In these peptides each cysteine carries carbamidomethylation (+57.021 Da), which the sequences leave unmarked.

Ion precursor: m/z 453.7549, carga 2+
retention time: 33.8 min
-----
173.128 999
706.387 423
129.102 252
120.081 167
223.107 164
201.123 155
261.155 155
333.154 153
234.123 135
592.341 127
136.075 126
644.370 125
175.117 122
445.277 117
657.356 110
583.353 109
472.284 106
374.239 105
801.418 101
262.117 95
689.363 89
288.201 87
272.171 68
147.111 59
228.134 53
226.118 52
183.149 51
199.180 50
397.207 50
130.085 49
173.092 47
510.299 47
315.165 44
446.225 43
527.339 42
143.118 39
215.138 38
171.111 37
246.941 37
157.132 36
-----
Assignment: SINFALNK (almost certain, 99%)
Mass error: -2.0 ppm
Share of listed intensity explained: 65%
Cleavages seen: 6 of 7
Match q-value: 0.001
Precursor neutral mass: 905.495 Da
Stretches of unproven order: S1-I2
Ion assignments:
- 120.081: Imm-F
- 129.102: y1-H2O
- 130.085: y1-NH3
- 147.111: y1
- 173.128: a2
- 201.123: b2
- 228.134: internal-IN
- 234.123: internal-NF-CO
- 261.155: y2
- 262.117: internal-NF
- 315.165: b3
- 333.154: internal-NFA
- 374.239: y3
- 445.277: y4
- 592.341: y5
- 689.363: y6-NH3
- 706.387: y6

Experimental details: Proteolytic enzyme: trypsin. These are HCD spectra acquired on LTQ Orbitrap Elite.